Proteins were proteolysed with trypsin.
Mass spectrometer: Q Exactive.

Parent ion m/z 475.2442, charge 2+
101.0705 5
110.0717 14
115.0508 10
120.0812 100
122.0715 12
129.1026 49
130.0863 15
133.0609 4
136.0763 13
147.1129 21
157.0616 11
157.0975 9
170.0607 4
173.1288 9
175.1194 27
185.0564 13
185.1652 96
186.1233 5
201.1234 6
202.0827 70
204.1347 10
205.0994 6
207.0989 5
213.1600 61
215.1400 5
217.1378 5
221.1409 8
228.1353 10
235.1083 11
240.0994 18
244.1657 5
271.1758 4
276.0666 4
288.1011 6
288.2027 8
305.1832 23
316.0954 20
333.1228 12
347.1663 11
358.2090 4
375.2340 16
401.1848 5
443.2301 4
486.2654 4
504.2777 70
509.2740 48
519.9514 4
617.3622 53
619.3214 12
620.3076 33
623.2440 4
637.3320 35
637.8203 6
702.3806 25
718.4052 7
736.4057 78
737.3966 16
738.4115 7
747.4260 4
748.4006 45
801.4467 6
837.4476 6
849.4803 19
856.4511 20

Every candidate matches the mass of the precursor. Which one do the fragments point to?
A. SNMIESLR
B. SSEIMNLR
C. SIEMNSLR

A. Tally of matched b and y ions: 8 for A, 2 for B and 5 for C.

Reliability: 0.99
Identified fragments:
- y4, 504.2777
- b2, 202.0827
- y5, 617.3622
- y6, 748.4006
- y1, 175.1194
- b3-NH3, 316.0954
- y3, 375.2340
- b2-NH3, 185.0564
- b3, 333.1228
- y2, 288.2027
- y4-H2O, 486.2654
- y3-NH3, 358.2090
- y2-NH3, 271.1758
Likely co-fragmented peptide: VLVQGFTGK, 2+, precursor 474.78. Ions: y1 147.1129, y2 204.1347, b2 213.1600, y3 305.1832, y5 509.2740, y6 637.3320, y8 849.4803